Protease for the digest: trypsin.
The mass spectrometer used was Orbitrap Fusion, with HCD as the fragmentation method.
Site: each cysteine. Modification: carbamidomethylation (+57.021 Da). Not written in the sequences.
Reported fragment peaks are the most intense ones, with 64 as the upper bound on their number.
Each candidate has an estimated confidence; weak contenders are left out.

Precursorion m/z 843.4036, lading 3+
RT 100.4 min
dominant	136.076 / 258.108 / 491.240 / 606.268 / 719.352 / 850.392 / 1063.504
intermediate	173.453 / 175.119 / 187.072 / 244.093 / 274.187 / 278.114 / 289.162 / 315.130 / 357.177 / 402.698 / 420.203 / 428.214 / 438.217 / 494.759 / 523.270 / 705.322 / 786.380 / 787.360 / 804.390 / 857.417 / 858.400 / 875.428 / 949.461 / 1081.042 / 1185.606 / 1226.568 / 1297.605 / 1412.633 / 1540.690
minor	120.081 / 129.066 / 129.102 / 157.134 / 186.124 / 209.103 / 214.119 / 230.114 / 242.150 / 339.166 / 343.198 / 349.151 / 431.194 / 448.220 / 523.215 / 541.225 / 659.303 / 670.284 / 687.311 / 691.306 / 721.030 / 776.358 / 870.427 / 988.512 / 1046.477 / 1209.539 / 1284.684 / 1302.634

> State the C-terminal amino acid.
Arginine (R)

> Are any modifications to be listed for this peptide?
Modifications to report: none.

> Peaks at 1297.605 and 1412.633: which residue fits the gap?
Gap 115.028: aspartate (D), residue mass 115.027.

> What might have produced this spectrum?
1) QEVNSFVALGADAYNVMLDAMNR [very strong]

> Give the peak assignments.
immonium F: 120.081
GA internal: 129.066
immonium Y: 136.076
y1: 175.119
VN-CO internal: 186.124
AD internal: 187.072
VN internal: 214.119
a2: 230.114
ALG internal: 242.150
GAD internal: 244.093
b2: 258.108
YN internal: 278.114
y2: 289.162
GADA internal: 315.130
b3-H2O: 339.166
NSF internal: 349.151
b3: 357.177
y3: 420.203
MLDA internal: 431.194
VNSF internal: 448.220
y4: 491.240
b5-NH3: 541.225
y5: 606.268
b6-H2O: 687.311
b6: 705.322
y6: 719.352
b7-H2O: 786.380
b7-NH3: 787.360
b7: 804.390
y7: 850.392
b8-H2O: 857.417
b8-NH3: 858.400
b8: 875.428
y8: 949.461
b9: 988.512
y9-NH3: 1046.477
y9: 1063.504
y10-NH3: 1209.539
y10: 1226.568
y11: 1297.605
b13: 1302.634
y12: 1412.633
y14: 1540.690

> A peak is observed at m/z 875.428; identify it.
The signal at m/z 875.428 is annotated b8: the first 8 residues (QEVNSFVA), charge 1+.

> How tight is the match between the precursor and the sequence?
Error in ppm: +2.1 (calculated m/z 843.4018).

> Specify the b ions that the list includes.
b2, b3, b6, b7, b8, b9 and b13.